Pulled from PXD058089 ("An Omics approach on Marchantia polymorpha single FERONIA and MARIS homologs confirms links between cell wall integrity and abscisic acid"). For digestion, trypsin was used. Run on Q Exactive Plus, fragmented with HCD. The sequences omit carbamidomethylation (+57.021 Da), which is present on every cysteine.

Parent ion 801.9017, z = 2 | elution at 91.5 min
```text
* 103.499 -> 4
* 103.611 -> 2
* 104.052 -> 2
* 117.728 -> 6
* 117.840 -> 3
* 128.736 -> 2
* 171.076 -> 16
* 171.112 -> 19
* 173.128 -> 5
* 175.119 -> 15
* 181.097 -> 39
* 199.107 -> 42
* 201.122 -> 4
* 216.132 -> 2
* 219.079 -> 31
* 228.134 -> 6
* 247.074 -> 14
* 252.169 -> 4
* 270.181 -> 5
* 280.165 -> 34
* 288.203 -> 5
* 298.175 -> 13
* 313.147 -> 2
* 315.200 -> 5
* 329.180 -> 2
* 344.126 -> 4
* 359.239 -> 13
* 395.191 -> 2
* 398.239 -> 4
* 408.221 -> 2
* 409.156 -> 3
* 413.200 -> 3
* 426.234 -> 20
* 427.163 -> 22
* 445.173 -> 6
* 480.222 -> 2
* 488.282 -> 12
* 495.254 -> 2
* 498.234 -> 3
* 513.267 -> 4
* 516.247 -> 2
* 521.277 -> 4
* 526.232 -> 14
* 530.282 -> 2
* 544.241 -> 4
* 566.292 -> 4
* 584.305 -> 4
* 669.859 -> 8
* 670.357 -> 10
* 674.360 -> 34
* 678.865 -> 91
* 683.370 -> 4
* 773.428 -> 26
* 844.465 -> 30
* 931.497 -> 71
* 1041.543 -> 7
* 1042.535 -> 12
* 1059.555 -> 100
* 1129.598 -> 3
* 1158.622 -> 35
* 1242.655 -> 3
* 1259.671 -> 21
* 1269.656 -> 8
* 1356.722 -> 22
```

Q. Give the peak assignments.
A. 175.12 y(1); 288.20 y(2); 359.24 y(3); 488.28 y(4); 674.36 y(5); 773.43 y(6); 844.47 y(7); 931.50 y(8); 1059.56 y(9); 530.28 y(9) 2+; 1158.62 y(10); 1259.67 y(11); 1356.72 y(12); 678.87 y(12) 2+; 247.07 b(2); 344.13 b(3); 445.17 b(4); 544.24 b(5); 1041.54 y(9)-H2O; 1042.54 y(9)-NH3; 521.28 y(9)-H2O 2+; 1242.66 y(11)-NH3; 669.86 y(12)-H2O 2+; 670.36 y(12)-NH3 2+; 427.16 b(4)-H2O; 526.23 b(5)-H2O; 219.08 a(2); 516.25 a(5); 171.11 AV internal; 173.13 TV-CO internal; 181.10 PT-H2O internal; 199.11 PT internal; 201.12 TV internal; 228.13 VQ internal; 280.17 PTV-H2O internal; 298.18 PTV internal; 329.18 TVQ internal; 426.23 PTVQ internal; 513.27 PTVQS internal; 584.31 PTVQSA internal; 104.05 imm. M

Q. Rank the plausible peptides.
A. DMPTVQSAVWEALR 0.99

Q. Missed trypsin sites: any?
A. None were missed.

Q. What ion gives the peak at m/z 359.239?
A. The signal at m/z 359.239 corresponds to y(3), namely the last 3 residues (ALR), charge 1+.